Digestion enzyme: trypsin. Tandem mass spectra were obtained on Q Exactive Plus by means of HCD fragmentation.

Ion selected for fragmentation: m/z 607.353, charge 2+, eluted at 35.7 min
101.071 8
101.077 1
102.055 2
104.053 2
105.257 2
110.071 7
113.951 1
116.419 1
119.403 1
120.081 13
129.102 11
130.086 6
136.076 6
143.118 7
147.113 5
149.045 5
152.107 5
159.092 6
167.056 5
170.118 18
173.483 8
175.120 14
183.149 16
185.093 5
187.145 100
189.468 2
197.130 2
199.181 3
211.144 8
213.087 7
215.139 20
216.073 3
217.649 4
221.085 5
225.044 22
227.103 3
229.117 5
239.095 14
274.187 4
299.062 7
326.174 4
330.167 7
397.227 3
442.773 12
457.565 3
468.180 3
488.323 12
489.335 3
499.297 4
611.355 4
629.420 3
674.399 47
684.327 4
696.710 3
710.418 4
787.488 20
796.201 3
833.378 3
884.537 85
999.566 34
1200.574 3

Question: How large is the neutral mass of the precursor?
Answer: The calculation (m/z − 1.00728) × 2 returns 1212.691 Da.

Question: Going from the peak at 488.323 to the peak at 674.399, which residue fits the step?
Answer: With a residue mass of 186.079, tryptophan (W) matches the gap of 186.076.

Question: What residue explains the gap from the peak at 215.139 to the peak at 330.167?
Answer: Measured gap 115.028 versus residue mass 115.027: a match to aspartate (D).

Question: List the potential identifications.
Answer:
#1 TLDPLWK(+86.04)VR (prob. 90%)

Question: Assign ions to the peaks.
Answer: a2 (187.145), y6 (884.537), y4 (674.399), y7 (999.566), y5 (787.488), b2 (215.139), int(PL-CO) (183.149), y1 (175.120), y3 (488.323), y6 2+ (442.773), int(PL) (211.144), b3 (330.167), int(DP) (213.087), imm(W) (159.092), int(LD) (229.117), int(DP-CO) (185.093), int(LDP) (326.174), int(PLWK(+86.04)) (611.355), y2 (274.187), int(PLW) (397.227), b2-H2O (197.130)

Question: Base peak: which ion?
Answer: m/z 187.145 is labelled a2, which refers to the first 2 residues (TL), charge 1+, minus CO.

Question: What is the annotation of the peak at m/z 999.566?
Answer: The ion y7 gives the peak at m/z 999.566; it corresponds to the last 7 residues (DPLWKVR), charge 1+.

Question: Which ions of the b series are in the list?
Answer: b2 and b3.

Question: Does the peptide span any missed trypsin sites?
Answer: No missed sites.